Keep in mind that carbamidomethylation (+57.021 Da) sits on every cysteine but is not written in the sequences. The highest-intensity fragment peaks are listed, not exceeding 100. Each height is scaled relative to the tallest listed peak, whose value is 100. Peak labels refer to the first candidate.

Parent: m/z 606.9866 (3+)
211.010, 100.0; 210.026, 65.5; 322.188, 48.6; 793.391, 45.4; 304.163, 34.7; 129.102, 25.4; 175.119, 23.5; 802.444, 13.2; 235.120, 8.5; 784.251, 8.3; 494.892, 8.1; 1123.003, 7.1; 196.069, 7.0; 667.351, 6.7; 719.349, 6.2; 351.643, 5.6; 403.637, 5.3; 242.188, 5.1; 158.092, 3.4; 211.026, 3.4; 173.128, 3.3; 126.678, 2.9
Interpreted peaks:
- 175.119: y1
- 304.163: y2
- 802.444: y7
- 235.120: b2
- 719.349: b6
- 158.092: y1-NH3
Candidates:
1. HPQVQEAQVVGVKDER | 90%
Theoretical neutral mass: 1817.9384 Da | Share of listed intensity explained: 21% | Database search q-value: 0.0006 | Source protein: Medium-chain acyl-CoA ligase ACSF2, mitochondrial (Acsf2, Q8VCW8) | Residues the ladder does not order: H1-P2, Q3-E6, A7-V9, V10-D14

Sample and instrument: Species sampled: Mus musculus. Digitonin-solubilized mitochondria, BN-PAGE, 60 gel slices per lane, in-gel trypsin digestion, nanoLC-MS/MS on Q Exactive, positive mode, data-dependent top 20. Digestion: trypsin. Note that the instrument was Q Exactive. Fragment m/z values are singly charged equivalents where a charge could be assigned, and as recorded otherwise.